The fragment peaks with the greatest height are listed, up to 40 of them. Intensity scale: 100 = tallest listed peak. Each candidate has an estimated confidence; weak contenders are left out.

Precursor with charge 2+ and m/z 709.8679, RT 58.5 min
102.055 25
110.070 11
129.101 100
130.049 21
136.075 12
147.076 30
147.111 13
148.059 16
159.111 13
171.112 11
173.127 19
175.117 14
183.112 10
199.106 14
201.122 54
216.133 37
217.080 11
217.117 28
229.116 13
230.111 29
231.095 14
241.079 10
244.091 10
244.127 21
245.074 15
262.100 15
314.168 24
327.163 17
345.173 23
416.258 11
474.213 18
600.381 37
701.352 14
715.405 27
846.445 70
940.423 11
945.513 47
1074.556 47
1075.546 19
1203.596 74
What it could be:
1. SKEEVMDAIIQR (confidence 99%)
PTMs: none
Calculated monoisotopic mass: 1417.7235 Da
Backbone bonds with an ion: 8 of 11
Assignments: 1203.596 y10 | 846.445 y7 | 201.122 internal-EV-CO | 1074.556 y9 | 945.513 y8 | 216.133 b2 | 600.381 y5 | 715.405 y6 | 102.055 immonium E | 345.173 b3 | 474.213 b4 | 327.163 b3-H2O | 199.106 b2-NH3 | 175.117 y1 | 701.352 prec-NH3 2+ | 229.116 internal-EV | 416.258 y3

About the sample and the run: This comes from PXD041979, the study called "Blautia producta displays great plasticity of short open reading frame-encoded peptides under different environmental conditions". Taxon: Blautia producta ATCC 27340 = DSM 2950. Sample conditions: strain: DSM 2950; genome: CP039126; material: cells; time: exponential phase; medium: YCFA; extract: low-molecular-weight fraction, basic depletion (ACN/TEAB). Digestion of the proteins employed trypsin. Precursors were fragmented using HCD.